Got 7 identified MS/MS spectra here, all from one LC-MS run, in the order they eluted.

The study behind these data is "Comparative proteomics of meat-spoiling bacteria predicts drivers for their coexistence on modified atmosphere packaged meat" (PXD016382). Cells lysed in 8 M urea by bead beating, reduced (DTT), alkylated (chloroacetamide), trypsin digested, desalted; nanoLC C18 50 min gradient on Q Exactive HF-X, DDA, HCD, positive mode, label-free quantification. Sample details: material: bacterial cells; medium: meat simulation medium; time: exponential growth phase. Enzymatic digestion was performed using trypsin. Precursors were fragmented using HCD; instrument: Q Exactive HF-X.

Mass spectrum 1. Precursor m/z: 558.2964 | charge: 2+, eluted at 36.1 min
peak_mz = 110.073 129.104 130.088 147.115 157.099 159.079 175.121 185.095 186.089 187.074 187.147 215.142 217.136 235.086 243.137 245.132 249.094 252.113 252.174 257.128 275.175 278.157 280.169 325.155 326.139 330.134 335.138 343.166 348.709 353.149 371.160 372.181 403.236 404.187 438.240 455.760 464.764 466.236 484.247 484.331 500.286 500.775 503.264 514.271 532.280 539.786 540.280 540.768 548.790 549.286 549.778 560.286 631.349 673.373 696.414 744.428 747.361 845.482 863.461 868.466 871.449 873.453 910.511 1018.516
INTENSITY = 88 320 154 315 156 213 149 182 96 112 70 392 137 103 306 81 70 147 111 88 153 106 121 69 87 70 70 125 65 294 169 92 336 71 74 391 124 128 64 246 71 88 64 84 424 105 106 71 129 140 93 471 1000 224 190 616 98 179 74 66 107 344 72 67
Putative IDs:
#1 LEEALGVNDR | firm
Ions assigned: 560.286: y5; 215.142: a2; 873.453: y8; 243.137: b2; 673.373: y6; 175.121: y1; 549.286: prec-H2O(2+); 549.778: prec-NH3(2+); 372.181: b3; 330.134: internal-EEA; 503.264: y4

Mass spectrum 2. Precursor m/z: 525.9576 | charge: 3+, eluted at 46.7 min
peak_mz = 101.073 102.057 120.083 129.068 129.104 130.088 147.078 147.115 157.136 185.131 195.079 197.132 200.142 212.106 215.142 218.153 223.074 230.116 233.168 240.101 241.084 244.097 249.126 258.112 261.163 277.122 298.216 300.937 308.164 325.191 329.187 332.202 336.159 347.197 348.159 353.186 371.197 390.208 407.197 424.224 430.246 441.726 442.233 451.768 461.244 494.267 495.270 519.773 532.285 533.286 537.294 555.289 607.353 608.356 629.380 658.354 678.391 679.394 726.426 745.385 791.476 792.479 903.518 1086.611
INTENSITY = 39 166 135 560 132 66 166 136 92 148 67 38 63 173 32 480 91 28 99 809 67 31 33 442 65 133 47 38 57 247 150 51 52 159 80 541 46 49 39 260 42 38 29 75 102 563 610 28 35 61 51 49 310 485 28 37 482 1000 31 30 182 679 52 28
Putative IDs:
#1 LFEISEDIAKPASR | good
Ions assigned: 102.057: immonium E; 120.083: immonium F; 233.168: a2; 261.163: b2; 537.294: y10(2+); 390.208: b3; 430.246: y4; 658.354: y12(2+); 629.380: y6
Likely also present: EQIAIFEAK, charge 2, m/z 524.79; its peaks: 147.115: y1; 218.153: y2; 258.112: b2; 347.197: y3; 371.197: b3; 442.233: b4; 494.267: y4; 607.353: y5; 678.391: y6; 791.476: y7

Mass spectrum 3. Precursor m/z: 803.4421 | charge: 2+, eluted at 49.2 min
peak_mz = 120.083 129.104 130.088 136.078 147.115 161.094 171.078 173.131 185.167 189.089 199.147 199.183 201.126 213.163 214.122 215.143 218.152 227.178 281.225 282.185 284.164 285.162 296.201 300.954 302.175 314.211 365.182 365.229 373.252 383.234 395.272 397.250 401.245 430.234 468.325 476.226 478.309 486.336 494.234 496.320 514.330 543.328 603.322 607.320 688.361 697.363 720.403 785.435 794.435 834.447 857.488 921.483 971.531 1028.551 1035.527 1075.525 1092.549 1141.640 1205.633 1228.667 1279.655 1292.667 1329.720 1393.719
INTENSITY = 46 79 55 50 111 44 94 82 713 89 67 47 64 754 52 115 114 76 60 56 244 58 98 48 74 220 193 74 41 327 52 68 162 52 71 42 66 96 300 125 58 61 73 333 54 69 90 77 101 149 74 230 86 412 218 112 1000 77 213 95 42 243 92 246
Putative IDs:
#1 VLTSLGNSNILEM(+15.99)AK | firm
Ions assigned: 1092.549: y10; 213.163: b2; 185.167: a2; 1028.551: y10-CH4SO; 607.320: y5; 383.234: b4-H2O; 494.234: y4; 1393.719: y13; 284.164: internal-LTS-H2O; 1292.667: y12; 921.483: y8; 314.211: b3; 1035.527: y9; 1205.633: y11; 401.245: b4; 834.447: y7; 496.320: b5-H2O; 215.143: internal-LT; 218.152: y2; 1075.525: y10-NH3; 147.115: y1; 794.435: prec-H2O(2+); 296.201: b3-H2O; 486.336: a5; 1228.667: y12-CH4SO; 171.078: internal-TS-H2O; 1329.720: y13-CH4SO; 720.403: y6; 189.089: internal-TS; 971.531: y9-CH4SO; 129.104: y1-H2O; 1141.640: y11-CH4SO; 227.178: internal-IL; 302.175: internal-LTS; 857.488: y8-CH4SO; 603.322: y11(2+); 697.363: y13(2+); 201.126: y2-NH3; 514.330: b5; 130.088: y1-NH3; 688.361: y13-H2O(2+); 430.234: y4-CH4SO; 199.183: internal-IL-CO; 161.094: internal-TS-CO; 476.226: y4-H2O; 373.252: a4

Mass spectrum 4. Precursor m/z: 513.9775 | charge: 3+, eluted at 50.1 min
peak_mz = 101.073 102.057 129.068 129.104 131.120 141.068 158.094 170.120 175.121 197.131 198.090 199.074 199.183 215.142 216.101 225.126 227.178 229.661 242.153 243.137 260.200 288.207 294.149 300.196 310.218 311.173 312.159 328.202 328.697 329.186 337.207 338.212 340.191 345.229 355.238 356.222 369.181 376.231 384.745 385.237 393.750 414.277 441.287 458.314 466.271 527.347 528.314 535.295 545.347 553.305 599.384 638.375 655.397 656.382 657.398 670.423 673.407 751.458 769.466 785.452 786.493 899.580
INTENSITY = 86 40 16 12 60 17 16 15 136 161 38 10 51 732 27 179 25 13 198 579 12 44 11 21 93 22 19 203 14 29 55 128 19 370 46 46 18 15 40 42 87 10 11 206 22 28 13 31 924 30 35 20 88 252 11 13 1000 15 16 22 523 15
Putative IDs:
#1 KLATIEVDAPLEIK | good
Ions assigned: 102.057: immonium E; 599.384: y5; 785.452: y7; 300.196: y5(2+); 670.423: y6; 260.200: y2; 129.104: y1-H2O; 414.277: b4

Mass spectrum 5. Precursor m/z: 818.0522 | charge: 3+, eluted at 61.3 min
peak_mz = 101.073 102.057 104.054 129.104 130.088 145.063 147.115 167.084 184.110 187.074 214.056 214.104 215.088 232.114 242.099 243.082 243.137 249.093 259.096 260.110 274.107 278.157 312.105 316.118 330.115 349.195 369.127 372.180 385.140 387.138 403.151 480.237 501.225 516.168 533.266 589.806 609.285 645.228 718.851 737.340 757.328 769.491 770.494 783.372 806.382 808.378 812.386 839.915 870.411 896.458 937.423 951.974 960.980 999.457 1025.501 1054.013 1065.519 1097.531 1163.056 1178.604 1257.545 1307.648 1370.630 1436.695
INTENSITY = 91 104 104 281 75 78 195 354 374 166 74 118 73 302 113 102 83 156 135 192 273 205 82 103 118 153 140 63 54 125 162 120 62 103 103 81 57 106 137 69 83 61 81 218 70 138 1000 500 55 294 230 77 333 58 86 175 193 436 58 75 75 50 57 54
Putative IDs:
#1 (-17.03)-QM(+15.99)SGEEILEEEIKEAQEMAMK | good
Ions assigned: 839.915: y14(2+); 1097.531: y19(2+); 960.980: y16(2+); 896.458: y15(2+); 129.104: y1-H2O; 274.107: internal-SGE; 937.423: y8; 783.372: y13(2+); 278.157: y2; 147.115: y1; 1065.519: y9; 1054.013: y18(2+); 187.074: internal-GE; 403.151: internal-SGEE; 349.195: y3; 808.378: y7; 718.851: y12(2+); 259.096: internal-EE; 480.237: y4; 102.057: immonium E; 104.054: immonium M; 316.118: internal-GEE; 533.266: y9(2+); 101.073: immonium Q; 1025.501: y17(2+); 243.137: internal-EI; 589.806: y10(2+); 145.063: internal-SG; 951.974: y16-H2O(2+); 130.088: y1-NH3; 1178.604: y10; 737.340: y6; 372.180: internal-EEI; 501.225: internal-LEEE; 609.285: y5; 1436.695: y12; 1307.648: y11

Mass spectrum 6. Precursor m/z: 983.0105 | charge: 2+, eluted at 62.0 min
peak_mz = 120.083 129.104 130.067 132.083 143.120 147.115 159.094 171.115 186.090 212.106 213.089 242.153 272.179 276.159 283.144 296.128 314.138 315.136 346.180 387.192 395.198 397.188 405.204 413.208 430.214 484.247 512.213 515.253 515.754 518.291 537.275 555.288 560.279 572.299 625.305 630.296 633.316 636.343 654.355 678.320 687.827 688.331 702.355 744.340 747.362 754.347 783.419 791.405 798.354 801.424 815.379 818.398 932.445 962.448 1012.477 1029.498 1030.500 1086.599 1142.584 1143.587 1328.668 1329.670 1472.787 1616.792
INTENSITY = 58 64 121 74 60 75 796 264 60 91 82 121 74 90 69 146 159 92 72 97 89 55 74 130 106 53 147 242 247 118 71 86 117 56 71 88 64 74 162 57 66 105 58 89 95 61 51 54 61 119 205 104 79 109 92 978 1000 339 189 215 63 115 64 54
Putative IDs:
#1 YSIEGDTLPVVIC(+57.02)ELEK | good
Ions assigned: 1086.599: y9; 801.424: y14(2+); 518.291: y4; 276.159: y2; 147.115: y1; 346.180: b3-H2O; 129.104: y1-H2O; 1472.787: y13; 678.320: y5; 791.405: y6
Likely also present: VAAPDTVFPFGQAENAWLPNANDIEEK, charge 3, m/z 981.82; its peaks: 171.115: b2; 242.153: b3; 405.204: y3; 555.288: b6; 633.316: y5; 654.355: b7; 747.362: y6; 818.398: y7; 932.445: y8; 1029.498: y9; 1142.584: y10; 1328.668: y11

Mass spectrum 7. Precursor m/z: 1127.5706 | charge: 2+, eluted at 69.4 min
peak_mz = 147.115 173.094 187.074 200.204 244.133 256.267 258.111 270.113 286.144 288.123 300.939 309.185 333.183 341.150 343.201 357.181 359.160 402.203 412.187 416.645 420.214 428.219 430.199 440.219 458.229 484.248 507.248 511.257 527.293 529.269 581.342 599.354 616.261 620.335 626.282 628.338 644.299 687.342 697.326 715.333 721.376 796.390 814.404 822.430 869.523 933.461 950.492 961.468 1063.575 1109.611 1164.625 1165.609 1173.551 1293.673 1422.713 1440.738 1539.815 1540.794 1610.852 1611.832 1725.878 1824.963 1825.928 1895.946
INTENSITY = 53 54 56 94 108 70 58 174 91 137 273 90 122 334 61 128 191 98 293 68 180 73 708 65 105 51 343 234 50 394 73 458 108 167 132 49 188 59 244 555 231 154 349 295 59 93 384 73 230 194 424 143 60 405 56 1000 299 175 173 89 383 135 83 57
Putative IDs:
#1 DATAAVDAVFETIQTTLSSGEK | firm
Ions assigned: 1440.738: y13; 430.199: b5; 715.333: b8; 1164.625: y11; 1293.673: y12; 529.269: b6; 950.492: y9; 1725.878: y16; 814.404: b9; 507.248: y5; 341.150: b4-H2O; 1539.815: y14; 822.430: y8; 412.187: b5-H2O; 697.326: b8-H2O; 511.257: b6-H2O; 721.376: y7; 1063.575: y10; 359.160: b4; 644.299: b7; 420.214: y4; 270.113: b3-H2O; 1610.852: y15; 620.335: y6; 796.390: b9-H2O; 288.123: b3; 626.282: b7-H2O; 357.181: internal-AAVD; 333.183: y3; 244.133: internal-ATA; 402.203: y4-H2O; 933.461: y9-NH3; 286.144: internal-AVD; 961.468: b10; 343.201: internal-TIQ; 1173.551: b12-H2O; 687.342: a8; 187.074: b2; 173.094: internal-AT; 147.115: y1